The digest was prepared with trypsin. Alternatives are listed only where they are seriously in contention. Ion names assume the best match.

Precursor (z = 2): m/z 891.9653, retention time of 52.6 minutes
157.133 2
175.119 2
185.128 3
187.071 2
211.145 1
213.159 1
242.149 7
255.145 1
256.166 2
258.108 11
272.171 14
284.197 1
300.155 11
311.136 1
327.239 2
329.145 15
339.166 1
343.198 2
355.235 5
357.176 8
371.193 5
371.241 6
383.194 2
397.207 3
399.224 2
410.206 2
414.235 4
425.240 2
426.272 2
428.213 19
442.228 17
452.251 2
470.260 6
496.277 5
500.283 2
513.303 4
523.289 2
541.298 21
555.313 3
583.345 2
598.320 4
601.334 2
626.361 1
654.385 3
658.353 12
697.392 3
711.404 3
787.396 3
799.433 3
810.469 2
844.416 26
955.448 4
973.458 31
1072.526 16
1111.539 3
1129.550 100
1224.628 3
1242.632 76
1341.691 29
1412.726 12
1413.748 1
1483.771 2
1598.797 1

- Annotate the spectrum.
  157.133  a2
175.119  y1
185.128  b2
187.071  internal AD
213.159  internal VI
242.149  internal AAV
255.145  y2-17
258.108  internal ADA
272.171  y2
284.197  internal AVI
300.155  b3
329.145  internal ADAA
343.198  a4
355.235  internal AAVI
357.176  internal DAAV
371.193  b4
371.241  y3
399.224  internal IGVE
414.235  a5
442.228  b5
500.283  y4
513.303  a6
523.289  b6-18
541.298  b6
601.334  y5
654.385  b7
658.353  y6
711.404  b8
787.396  y7
810.469  b9
844.416  y8
955.448  y9-18
973.458  y9
1072.526  y10
1111.539  y11-18
1129.550  y11
1224.628  y12-18
1242.632  y12
1341.691  y13
1412.726  y14
1483.771  y15
1598.797  y16

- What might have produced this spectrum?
  IADAAVIGVEGEGTEVPR
Probability: 99%

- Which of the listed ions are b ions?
  b2, b3, b4, b5, b6, b7, b8 and b9.

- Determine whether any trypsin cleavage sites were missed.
  No site was missed.

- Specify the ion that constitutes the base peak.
  m/z 1129.550 is assigned as y11, that is, the last 11 residues (GVEGEGTEVPR), charge 1+.